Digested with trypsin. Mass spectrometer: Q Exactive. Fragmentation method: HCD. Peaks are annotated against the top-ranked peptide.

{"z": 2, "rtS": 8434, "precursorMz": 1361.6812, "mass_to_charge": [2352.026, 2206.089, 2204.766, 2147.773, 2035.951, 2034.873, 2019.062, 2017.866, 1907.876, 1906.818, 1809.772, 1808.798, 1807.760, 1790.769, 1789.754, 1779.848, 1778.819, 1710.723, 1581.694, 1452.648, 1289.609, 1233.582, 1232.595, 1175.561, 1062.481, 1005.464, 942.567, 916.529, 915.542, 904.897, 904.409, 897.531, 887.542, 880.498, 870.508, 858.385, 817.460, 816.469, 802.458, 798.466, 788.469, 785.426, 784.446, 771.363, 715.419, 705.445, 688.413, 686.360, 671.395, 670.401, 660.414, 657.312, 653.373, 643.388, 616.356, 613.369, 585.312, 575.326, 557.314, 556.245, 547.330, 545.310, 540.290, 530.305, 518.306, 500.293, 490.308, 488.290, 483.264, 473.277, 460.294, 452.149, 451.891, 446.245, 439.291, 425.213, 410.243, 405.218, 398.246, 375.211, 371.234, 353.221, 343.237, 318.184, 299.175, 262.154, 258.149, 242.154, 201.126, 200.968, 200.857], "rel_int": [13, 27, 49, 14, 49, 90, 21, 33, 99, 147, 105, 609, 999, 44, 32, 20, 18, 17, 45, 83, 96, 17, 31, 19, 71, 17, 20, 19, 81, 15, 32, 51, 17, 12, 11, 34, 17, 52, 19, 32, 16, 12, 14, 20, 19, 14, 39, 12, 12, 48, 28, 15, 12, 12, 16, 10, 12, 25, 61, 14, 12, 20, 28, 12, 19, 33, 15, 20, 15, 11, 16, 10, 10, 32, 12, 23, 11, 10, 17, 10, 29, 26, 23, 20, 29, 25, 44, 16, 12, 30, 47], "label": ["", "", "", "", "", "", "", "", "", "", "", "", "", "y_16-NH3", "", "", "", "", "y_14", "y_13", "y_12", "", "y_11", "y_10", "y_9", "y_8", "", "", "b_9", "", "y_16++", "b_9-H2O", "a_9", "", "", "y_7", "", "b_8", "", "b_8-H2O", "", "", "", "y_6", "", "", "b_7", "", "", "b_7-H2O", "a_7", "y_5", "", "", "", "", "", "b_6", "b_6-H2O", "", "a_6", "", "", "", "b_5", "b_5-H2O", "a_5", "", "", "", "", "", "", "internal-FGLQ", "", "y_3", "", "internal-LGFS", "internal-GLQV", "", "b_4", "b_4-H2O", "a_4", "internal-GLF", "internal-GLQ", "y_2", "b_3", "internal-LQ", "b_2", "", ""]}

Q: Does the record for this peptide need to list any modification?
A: Modifications to report: none.

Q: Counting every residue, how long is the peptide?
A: The peptide has 25 residues.

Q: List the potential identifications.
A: SLGLFGLQVPEEYGGLGFSNTMYSR
Conf.: 99%